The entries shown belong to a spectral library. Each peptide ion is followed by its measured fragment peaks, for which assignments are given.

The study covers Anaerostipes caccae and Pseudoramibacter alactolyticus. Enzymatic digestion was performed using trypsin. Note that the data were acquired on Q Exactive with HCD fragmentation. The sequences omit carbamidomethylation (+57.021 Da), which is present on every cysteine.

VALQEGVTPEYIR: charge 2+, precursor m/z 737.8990
  110.0711 <303>
  119.8896 <117>
  120.0808 <361>
  122.0071 <142>
  129.1021 <377>
  131.1173 <180>
  136.0757 <334> immonium Y
  157.1339 <221>
  165.1017 <217>
  169.0968 <122>
  171.1121 <562> b2
  175.1187 <399> y1
  186.1228 <137>
  199.1808 <157>
  239.1732 <123>
  242.1504 <300> int LQ
  258.1076 <140> int QE
  276.1320 <152>
  333.1542 <303>
  357.1793 <177>
  371.1907 <221> int LQE
  416.2479 <173>
  417.2517 <177>
  424.4052 <140>
  601.3278 <185>
  677.3547 <530> y5
  693.3643 <366>
  700.3885 <233>
  778.3977 <523> y6
  779.4178 <232>
  824.4808 <150>
  877.4751 <154> y7
  934.4984 <945> y8
  1045.5153 <160> y9-H2O
  1063.5409 <1000> y9
  1064.5251 <367>
  1174.5455 <164>
  1191.5775 <440> y10
  1507.8346 <172>
Est. probability: 99%

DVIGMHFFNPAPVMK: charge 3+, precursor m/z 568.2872
  120.0808 <49> immonium F
  127.0866 <62>
  129.1023 <66> y1-H2O
  130.0861 <45> y1-NH3
  136.0757 <45>
  142.0862 <92>
  147.1128 <79> y1
  169.0972 <77> int PA
  169.1334 <65> int PV-CO
  187.1076 <1000> a2
  197.1283 <109> int PV
  215.1025 <223> b2
  235.1438 <47>
  278.1530 <236> y2
  285.1341 <47> int HF
  308.1169 <50>
  326.1277 <107> int GMH
  328.1660 <38> int PVM
  411.2165 <69>
  439.2122 <54> int IGMH
  473.1947 <56> int GMHF
  474.2738 <456> y4
  545.3107 <44> y5
  558.2862 <47>
  586.2809 <70>
  594.3044 <89> y10²⁺
  597.4084 <44>
  642.3643 <207> y6
  688.3353 <53> y12²⁺
  733.3478 <45>
  734.3050 <91>
  744.8771 <96> y13²⁺
  756.4067 <75> y7
  847.3914 <152>
  873.5530 <73>
  902.3945 <48>
  903.4799 <114> y8
  1015.4813 <108>
  1050.5424 <141> y9
  1061.4883 <56> b9
Est. probability: 99%